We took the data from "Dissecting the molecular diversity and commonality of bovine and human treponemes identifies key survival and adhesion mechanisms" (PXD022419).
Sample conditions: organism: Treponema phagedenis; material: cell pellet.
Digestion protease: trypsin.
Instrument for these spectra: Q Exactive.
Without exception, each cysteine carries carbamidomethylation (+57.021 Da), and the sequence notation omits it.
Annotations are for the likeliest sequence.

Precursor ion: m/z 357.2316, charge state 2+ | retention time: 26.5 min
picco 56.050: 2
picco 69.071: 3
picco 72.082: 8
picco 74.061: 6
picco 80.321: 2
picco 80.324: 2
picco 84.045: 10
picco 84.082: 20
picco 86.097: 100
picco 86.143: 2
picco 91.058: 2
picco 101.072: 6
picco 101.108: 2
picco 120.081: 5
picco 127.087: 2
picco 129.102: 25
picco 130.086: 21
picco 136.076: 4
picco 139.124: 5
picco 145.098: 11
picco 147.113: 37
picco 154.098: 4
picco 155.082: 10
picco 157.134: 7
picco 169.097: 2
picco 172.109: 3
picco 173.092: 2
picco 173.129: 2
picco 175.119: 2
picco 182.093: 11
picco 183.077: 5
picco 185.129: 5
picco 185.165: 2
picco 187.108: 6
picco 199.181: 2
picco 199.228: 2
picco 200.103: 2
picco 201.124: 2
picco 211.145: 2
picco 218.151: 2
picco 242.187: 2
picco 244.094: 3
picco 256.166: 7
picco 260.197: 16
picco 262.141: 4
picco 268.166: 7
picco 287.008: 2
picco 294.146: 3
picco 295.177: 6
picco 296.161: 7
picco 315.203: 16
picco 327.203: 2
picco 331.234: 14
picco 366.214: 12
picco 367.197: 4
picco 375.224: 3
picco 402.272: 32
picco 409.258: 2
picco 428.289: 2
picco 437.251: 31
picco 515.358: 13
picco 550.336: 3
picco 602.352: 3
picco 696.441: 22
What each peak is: 147.113 -> y1 +K; 218.151 -> y2 +A; 315.203 -> y3 +P; 428.289 -> y4 +I; 173.092 -> b2 +TA; 129.102 -> y1-H2O; 130.086 -> y1-NH3; 201.124 -> y2-NH3; 155.082 -> b2-H2O; 268.166 -> b3-H2O; 74.061 -> a1; 145.098 -> a2; 84.082 -> imm K-NH3; 86.097 -> imm L/I; 101.108 -> imm K
ID: TAIIPAK [secure]
Modifications: none
Calculated mass: 712.4483 Da
Mass error: +0.5 ppm
Protein: PQQ-binding-like beta-propeller repeat protein (FUT82_05460, A0A0B7GUK1)
Observed mass: 712.449 Da